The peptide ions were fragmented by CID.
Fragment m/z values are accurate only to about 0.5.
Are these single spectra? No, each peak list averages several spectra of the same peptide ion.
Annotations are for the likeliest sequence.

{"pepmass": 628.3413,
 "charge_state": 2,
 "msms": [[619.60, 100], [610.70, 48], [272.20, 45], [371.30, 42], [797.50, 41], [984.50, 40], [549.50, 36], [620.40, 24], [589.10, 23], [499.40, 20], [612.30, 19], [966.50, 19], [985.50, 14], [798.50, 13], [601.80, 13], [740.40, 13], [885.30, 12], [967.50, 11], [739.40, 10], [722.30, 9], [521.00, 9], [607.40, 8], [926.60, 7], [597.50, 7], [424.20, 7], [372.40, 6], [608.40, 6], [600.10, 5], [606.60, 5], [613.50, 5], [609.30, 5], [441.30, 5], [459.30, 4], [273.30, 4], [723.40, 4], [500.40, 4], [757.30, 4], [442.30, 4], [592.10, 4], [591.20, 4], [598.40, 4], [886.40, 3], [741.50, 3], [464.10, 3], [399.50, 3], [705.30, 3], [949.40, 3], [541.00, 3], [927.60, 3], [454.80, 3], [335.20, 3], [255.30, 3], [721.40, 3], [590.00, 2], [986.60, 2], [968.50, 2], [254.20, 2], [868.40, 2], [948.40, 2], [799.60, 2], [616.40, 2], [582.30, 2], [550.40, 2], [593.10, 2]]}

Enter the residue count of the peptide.
Its length is 12 residues.

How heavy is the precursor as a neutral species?
That works out to 1254.668 Da: (m/z − 1.00728) × 2.

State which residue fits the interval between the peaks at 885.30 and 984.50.
Taking the difference yields 99.20, in agreement with valine (V), residue mass 99.07.

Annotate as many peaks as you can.
272.20 = y2 +PR | 371.30 = y3 +V | 499.40 = y4 +K | 612.30 = y5 +L | 740.40 = y6 +Q | 797.50 = y7 +G | 926.60 = y8 +E | 521.00 = y9++ +N | 549.50 = y10++ +G | 459.30 = b5 | 757.30 = b8 +GQL | 885.30 = b9 +K | 984.50 = b10 +V | 254.20 = y2-H2O | 441.30 = b5-H2O | 739.40 = b8-H2O | 868.40 = b9-NH3 | 966.50 = b10-H2O | 619.60 = precursor-H2O++ | 372.40 = y3 13C | 500.40 = y4 13C | 741.50 = y6 13C | 798.50 = y7 13C | 886.40 = b9 13C | 927.60 = y8 13C | 985.50 = b10 13C

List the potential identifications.
1) GTGNEGQLKVPR (0.99)

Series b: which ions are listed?
b5, b8, b9 and b10.

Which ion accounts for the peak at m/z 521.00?
Identity of m/z 521.00: y9++ - the last 9 residues (NEGQLKVPR), charge 2+.

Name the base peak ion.
m/z 619.60 is due to precursor-H2O++, that is, the whole peptide after loss of water.

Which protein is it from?
Beta-glucuronidase (Gusb, P06760), residues 272 to 283.